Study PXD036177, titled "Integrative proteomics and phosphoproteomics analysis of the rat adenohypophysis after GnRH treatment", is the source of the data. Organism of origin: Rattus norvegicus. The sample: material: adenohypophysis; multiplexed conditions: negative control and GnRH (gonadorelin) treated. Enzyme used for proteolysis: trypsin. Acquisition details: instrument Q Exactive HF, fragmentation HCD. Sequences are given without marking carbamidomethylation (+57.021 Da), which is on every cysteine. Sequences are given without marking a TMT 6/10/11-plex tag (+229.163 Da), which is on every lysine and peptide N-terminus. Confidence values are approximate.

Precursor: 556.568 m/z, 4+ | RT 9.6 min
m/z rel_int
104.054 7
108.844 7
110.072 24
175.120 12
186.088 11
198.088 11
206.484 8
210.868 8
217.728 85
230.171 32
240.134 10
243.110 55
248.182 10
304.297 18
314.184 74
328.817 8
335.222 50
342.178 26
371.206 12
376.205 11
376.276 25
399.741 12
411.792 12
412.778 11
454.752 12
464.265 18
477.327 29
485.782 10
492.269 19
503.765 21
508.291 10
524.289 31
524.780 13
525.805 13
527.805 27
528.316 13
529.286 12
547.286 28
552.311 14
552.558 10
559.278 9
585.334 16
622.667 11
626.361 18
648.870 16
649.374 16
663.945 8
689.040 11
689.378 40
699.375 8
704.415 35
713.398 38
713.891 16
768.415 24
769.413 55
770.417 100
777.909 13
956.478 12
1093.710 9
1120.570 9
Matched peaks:
- 376.276: y1
- 335.222: y3^2
- 399.741: y4^2
- 464.265: y5^2
- 585.334: y7^2
- 527.805: b5^2
- 648.870: b7^2
- 713.398: b8^2
- 777.909: b9^2
- 552.311: prec-NH3^4
- 110.072: H immonium
- 230.171: tag ion
- 552.558: prec-NH3^4 M+1
- 649.374: b7^2 M+1
ID: KQHSDLEEEHRK (fairly confident)
PTMs: only the fixed ones
Molecular formula: C87[13C]12H162N25[15N]3O29
Theoretical neutral mass: 2222.2376 Da
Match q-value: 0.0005
Precursor neutral mass: 2222.243 Da
Order taken from the database: K1-D5, L6-E7, H10-R11